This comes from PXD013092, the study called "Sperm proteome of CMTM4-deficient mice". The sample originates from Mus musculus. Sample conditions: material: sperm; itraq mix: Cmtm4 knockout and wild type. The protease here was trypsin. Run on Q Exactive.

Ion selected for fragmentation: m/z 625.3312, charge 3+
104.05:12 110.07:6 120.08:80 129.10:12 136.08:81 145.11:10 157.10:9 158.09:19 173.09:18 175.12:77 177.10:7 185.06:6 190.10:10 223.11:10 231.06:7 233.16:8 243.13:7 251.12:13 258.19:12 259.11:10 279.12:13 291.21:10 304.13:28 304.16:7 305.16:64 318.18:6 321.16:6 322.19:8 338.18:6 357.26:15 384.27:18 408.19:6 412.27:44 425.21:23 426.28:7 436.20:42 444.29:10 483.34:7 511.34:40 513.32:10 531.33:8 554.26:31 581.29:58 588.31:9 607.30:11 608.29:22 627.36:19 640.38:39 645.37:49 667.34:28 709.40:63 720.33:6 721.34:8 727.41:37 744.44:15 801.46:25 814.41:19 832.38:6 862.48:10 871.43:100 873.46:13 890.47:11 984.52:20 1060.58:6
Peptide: (itraq4)-GPIVESYIGFIESYR
Probability correct: 0.99
Chemical formula: C85[13C]3H132N19[15N]O25
Mass error: -1.4 ppm
Matched intensity: 57%
Bonds covered: 12 of 14
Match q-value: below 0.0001
Annotation:
104.05 12 ?
110.07 6 ?
120.08 80 imm F
129.10 12 ?
136.08 81 imm Y
145.11 10 cleaved tag
157.10 9 ?
158.09 19 y_1-NH3
173.09 18 ?
175.12 77 y_1
177.10 7 ?
185.06 6 ?
190.10 10 ?
223.11 10 ?
231.06 7 ?
233.16 8 ?
243.13 7 internal IE
251.12 13 ?
258.19 12 ?
259.11 10 ?
279.12 13 ?
291.21 10 ?
304.13 28 ?
304.16 7 ?
305.16 64 ?
318.18 6 internal IGF
321.16 6 y_2-NH3
322.19 8 ?
338.18 6 y_2
357.26 15 ?
384.27 18 a_3
408.19 6 y_3-NH3
412.27 44 b_3
425.21 23 y_3
426.28 7 ?
436.20 42 ?
444.29 10 ?
483.34 7 a_4
511.34 40 b_4
513.32 10 ?
531.33 8 ?
554.26 31 y_4
581.29 58 ?
588.31 9 ?
607.30 11 ?
608.29 22 ?
627.36 19 ?
640.38 39 b_5
645.37 49 ?
667.34 28 y_5
709.40 63 b_6-H2O
720.33 6 ?
721.34 8 ?
727.41 37 b_6
744.44 15 ?
801.46 25 ?
814.41 19 y_6
832.38 6 ?
862.48 10 a_7
871.43 100 y_7
873.46 13 ?
890.47 11 b_7
984.52 20 y_8
1060.58 6 b_9